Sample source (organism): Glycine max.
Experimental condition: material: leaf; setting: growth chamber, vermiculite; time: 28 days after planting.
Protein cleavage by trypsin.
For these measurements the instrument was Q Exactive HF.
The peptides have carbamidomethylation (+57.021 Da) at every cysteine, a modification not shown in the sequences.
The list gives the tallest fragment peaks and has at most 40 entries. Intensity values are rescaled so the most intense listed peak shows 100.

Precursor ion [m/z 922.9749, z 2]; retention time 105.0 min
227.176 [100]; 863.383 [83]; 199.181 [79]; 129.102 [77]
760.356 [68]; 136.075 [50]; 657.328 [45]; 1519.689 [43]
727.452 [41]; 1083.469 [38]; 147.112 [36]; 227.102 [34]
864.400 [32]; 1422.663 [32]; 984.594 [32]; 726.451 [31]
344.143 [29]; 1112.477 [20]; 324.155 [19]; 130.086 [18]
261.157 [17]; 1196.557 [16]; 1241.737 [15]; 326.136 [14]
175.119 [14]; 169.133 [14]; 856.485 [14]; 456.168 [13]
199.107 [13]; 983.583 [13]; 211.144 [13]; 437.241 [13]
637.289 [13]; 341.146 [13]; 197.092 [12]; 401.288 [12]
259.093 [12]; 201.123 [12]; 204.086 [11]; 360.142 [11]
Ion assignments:
- 147.11: y1
- 261.16: y2
- 637.29: y5
- 863.38: y7
- 1083.47: y9
- 1196.56: y10
- 1422.66: y12
- 1519.69: y13
- 760.36: y13++
- 227.18: b2
- 129.10: y1-H2O
- 130.09: y1-NH3
- 199.18: a2
- 199.11: int PE-CO
- 227.10: int PE
- 324.16: int PPE
- 341.15: int PEN
- 437.24: int PPEL
- 456.17: int PEND
- 136.08: imm. Y
Putative IDs:
1) IIVPPELGYPENDFNK - 99%
Elemental formula: C86H129N19O26
Mass error: -0.2 ppm
Share of listed intensity explained: 66%
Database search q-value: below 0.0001
Neutral mass: 1843.935 Da